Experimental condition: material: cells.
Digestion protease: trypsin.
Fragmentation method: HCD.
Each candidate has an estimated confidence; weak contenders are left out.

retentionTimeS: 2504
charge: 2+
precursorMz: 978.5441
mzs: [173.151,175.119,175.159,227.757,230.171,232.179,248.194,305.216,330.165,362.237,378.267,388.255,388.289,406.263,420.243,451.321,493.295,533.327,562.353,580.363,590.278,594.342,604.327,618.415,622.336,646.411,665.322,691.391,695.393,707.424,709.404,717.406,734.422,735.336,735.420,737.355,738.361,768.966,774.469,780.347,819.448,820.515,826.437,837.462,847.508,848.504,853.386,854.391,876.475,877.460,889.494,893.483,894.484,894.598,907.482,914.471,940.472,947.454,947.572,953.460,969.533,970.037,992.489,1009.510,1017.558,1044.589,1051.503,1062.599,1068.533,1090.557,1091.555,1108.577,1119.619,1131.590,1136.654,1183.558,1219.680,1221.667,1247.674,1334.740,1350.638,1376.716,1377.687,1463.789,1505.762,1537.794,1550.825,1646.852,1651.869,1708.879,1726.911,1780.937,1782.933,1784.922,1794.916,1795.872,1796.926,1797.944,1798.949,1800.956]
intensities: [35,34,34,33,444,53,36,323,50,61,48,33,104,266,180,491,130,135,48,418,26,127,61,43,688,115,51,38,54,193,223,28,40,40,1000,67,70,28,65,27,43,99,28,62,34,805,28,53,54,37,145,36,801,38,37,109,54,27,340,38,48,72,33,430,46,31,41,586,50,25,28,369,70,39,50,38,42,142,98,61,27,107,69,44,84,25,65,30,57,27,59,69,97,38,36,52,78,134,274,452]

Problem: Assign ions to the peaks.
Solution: y1 at 451.321; y2 at 580.363; y3 at 709.404; y4 at 837.462; y5 at 894.484; y6 at 1009.510; y7 at 1108.577; y8 at 1221.667; y9 at 1334.740; y10 at 1463.789; y11 at 1550.825; b1 at 406.263; b2 at 493.295; b3 at 622.336; b4 at 735.420; b5 at 848.504; b6 at 947.572; b7 at 1062.599; b8 at 1119.619; b9 at 1247.674; b10 at 1376.716; b11 at 1505.762; y2-H2O at 562.353; y3-H2O at 691.391; y4-H2O at 819.448; y5-H2O at 876.475; y5-NH3 at 877.460; y6-NH3 at 992.489; y7-H2O at 1090.557; y7-NH3 at 1091.555; b3-H2O at 604.327; b4-H2O at 717.406; b7-H2O at 1044.589; a1 at 378.267; a3 at 594.342; a4 at 707.424; a5 at 820.515; a9 at 1219.680; parent-H2O²⁺ at 969.533; parent-NH3²⁺ at 970.037; SEL internal at 330.165; cleaved tag at 305.216

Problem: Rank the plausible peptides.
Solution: [TMTpro]-TSELIVDGQEEK[TMTpro] - confident

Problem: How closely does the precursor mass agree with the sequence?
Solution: Calculation gives m/z 978.5427, hence an error of +1.4 ppm.

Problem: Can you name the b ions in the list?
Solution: b1, b2, b3, b4, b5, b6, b7, b8, b9, b10 and b11.